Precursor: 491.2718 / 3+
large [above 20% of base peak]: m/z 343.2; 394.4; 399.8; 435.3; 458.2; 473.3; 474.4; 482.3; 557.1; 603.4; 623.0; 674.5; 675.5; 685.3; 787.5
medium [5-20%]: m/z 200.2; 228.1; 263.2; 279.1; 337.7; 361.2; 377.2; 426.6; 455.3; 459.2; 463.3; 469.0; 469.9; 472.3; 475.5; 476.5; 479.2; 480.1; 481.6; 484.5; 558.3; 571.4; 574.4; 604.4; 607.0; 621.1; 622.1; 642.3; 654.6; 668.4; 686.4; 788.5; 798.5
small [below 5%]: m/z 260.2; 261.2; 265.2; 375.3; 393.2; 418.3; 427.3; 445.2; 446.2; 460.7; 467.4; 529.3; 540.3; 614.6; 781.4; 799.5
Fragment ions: y6 = 674.5 | b6 = 685.3 | y5 = 603.4 | y7 = 787.5 | b7^2 = 399.8 | y11^2 = 623.0 | b8^2 = 435.3 | b3 or b6^2 = 343.2 | y7^2 = 394.4 | b4 = 458.2 | y4 = 474.4 | y6+i = 675.5 | b7 = 798.5 | b12-H2O^2 = 654.6 | y7+i = 788.5 | y3 = 361.2 | b2 = 228.1 | b11^2 = 607.0 | y5+i = 604.4 | a2 = 200.2 | b6+i = 686.4 | y6^2 = 337.7 | b4+i = 459.2 | y4+i = 475.5 | b5-NH3 = 540.3 | b7+i = 799.5 | y2 = 260.2 | a5 = 529.3 | b7-NH3 = 781.4
Interpretation: NIDDVQLAEITIK
How sure: 99%
Modifications: none; Monoisotopic mass: 1470.7930 Da; Precursor mass error: +0.4 ppm; Share of listed intensity explained: 71%; Backbone bonds with an ion: 8 of 12; Protein: Cell wall binding protein cwp2 (cwp2, Q183M5); Location: 226-238

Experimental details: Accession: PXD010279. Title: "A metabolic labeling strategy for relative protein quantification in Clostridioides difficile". The sample analysed here came from Clostridioides difficile 630. The study establishes 15N metabolic labeling for relative protein quantification in Clostridioides difficile 630Δerm. Cytosolic proteomes of cells grown in complex medium (BHI) and two minimal media (CDMM, CDCM), harvested in late exponential and early stationary phase in biological triplicates, were spiked with a 15N-labelled heavy standard and compared with label-free quantification (NSAF, LFQ). Experimental condition: strain: 630Δerm; material: cells; extract: cytosolic protein fraction; medium: brain heart infusion (BHI) complex medium; time: early stationary phase; internal standard: 15N-labelled cells grown on 15N-CDCM. Cleavage enzyme: trypsin. Which instrument and fragmentation? LTQ Orbitrap Velos and CID. Fragment m/z values are accurate only to about 0.5.